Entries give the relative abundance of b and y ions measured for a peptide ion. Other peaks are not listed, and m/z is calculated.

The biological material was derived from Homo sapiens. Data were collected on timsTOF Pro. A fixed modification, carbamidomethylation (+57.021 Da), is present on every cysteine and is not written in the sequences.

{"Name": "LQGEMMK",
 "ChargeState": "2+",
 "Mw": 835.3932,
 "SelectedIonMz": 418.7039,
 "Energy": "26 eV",
 "moz": [242.150, 278.153, 299.171, 409.194, 428.214, 538.236, 559.254, 595.258, 723.316],
 "h": [31, 24, 22, 41, 22, 37, 31, 100, 95],
 "ann": ["b2", "y2", "b3", "y3", "b4", "y4", "b5", "y5", "y6"]}

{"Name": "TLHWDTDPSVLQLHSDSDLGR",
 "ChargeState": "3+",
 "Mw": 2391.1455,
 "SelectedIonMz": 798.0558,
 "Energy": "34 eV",
 "moz": [345.224, 352.198, 527.235, 538.277, 547.283, 653.304, 662.310, 749.342, 754.352, 762.394, 822.412, 869.379, 886.401, 927.945, 999.485, 1020.985, 1053.464, 1081.013, 1089.514, 1265.616],
 "h": [76, 75, 75, 91, 65, 56, 75, 53, 63, 100, 64, 65, 63, 61, 86, 54, 27, 39, 84, 60],
 "ann": ["y3", "b3", "b9++", "b4", "y5", "b5", "y6", "y7", "b6", "y14++", "b14++", "b7", "y8", "y17++", "y9", "y18++", "b9", "b19++", "y19++", "b11"]}

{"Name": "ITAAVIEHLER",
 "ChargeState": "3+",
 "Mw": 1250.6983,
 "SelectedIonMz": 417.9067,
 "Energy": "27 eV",
 "moz": [398.719, 417.246, 554.305, 683.347, 796.431, 895.500, 966.537, 1037.574],
 "h": [60, 51, 76, 12, 100, 38, 18, 37],
 "ann": ["y6++", "y3", "y4", "y5", "y6", "y7", "y8", "y9"]}

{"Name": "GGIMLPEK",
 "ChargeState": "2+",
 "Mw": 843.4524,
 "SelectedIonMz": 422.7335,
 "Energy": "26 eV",
 "moz": [228.134, 276.155, 359.175, 373.208, 486.292, 617.333, 730.417],
 "h": [19, 20, 21, 100, 89, 61, 28],
 "ann": ["b3", "y2", "b4", "y3", "y4", "y5", "y6"]}

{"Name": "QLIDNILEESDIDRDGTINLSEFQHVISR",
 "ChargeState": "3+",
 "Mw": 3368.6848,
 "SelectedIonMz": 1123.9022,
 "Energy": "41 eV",
 "moz": [375.235, 584.304, 611.362, 721.891, 772.415, 886.489, 1050.545, 1078.029, 1102.564, 1151.575, 1215.648, 1216.096, 1270.616, 1316.143, 1337.159, 1543.823, 1564.778],
 "h": [75, 75, 72, 69, 63, 66, 49, 7, 94, 54, 98, 100, 35, 57, 71, 20, 62],
 "ann": ["y3", "b5", "y5", "y12++", "y13++", "y7", "y18++", "b19++", "y9", "y20++", "y10", "y21++", "b11", "b23++", "y23++", "y13", "y27++"]}

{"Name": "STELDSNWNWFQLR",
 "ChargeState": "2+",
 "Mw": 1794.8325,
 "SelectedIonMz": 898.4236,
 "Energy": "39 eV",
 "moz": [288.203, 318.130, 416.262, 431.214, 546.241, 563.330, 633.273, 747.316, 749.409, 863.452, 933.395, 1049.532, 1163.574, 1250.607, 1365.633, 1478.718],
 "h": [48, 30, 29, 41, 51, 54, 45, 47, 100, 49, 49, 27, 10, 12, 37, 19],
 "ann": ["y2", "b3", "y3", "b4", "b5", "y4", "b6", "b7", "y5", "y6", "b8", "y7", "y8", "y9", "y10", "y11"]}

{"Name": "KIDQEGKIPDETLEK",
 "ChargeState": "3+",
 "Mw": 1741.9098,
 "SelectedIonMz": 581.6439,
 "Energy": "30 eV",
 "moz": [416.208, 456.761, 485.272, 490.287, 565.309, 614.314, 619.330, 671.336, 693.859, 734.357, 734.388, 751.373, 799.431, 807.915, 831.409, 912.515, 944.494, 1124.595, 1129.610],
 "h": [34, 30, 33, 43, 32, 14, 35, 28, 21, 46, 21, 42, 27, 50, 100, 27, 24, 23, 46],
 "ann": ["y7++", "b8++", "b4", "y4", "y10++", "b5", "y5", "b6", "y12++", "y6", "b13++", "y13++", "b7", "y14++", "y7", "b8", "y8", "b10", "y10"]}

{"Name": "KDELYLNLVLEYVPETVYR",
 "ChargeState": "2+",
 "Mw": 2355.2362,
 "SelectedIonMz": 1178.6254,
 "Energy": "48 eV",
 "moz": [538.298, 649.319, 764.394, 876.446, 989.530, 1026.526, 1155.568, 1268.652, 1594.848],
 "h": [54, 42, 67, 100, 23, 47, 49, 31, 23],
 "ann": ["y4", "b5", "y6", "b7", "b8", "y8", "y9", "y10", "y13"]}

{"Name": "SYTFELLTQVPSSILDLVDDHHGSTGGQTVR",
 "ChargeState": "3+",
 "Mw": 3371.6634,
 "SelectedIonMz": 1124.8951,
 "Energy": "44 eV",
 "moz": [626.295, 628.261, 718.384, 741.345, 955.477, 1096.041, 1145.575, 1209.604, 1260.128],
 "h": [49, 91, 63, 85, 58, 56, 100, 68, 100],
 "ann": ["y12++", "b5", "y7", "b6", "b8", "y21++", "y22++", "y23++", "y24++"]}

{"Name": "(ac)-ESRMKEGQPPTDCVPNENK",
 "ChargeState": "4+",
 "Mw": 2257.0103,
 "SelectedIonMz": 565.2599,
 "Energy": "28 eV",
 "moz": [390.198, 430.700, 488.214, 543.256, 591.782, 635.790, 699.820, 803.372, 860.393],
 "h": [100, 97, 72, 60, 28, 80, 36, 51, 48],
 "ann": ["y3", "y7++", "y8++", "b9++", "b10++", "y11++", "y12++", "b6", "y7"]}

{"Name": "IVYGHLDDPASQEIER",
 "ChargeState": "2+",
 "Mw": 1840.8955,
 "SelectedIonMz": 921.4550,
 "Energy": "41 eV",
 "moz": [546.288, 570.303, 798.414, 832.416, 913.441, 929.469, 1044.496, 1159.523, 1272.607, 1409.666],
 "h": [43, 45, 45, 42, 34, 100, 21, 71, 23, 31],
 "ann": ["y4", "b5", "b7", "y7", "b8", "y8", "y9", "y10", "y11", "y12"]}

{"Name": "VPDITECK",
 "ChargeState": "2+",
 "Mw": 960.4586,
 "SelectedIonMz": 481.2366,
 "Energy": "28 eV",
 "moz": [307.143, 436.186, 537.234, 650.318, 765.345, 862.398],
 "h": [69, 65, 83, 47, 100, 84],
 "ann": ["y2", "y3", "y4", "y5", "y6", "y7"]}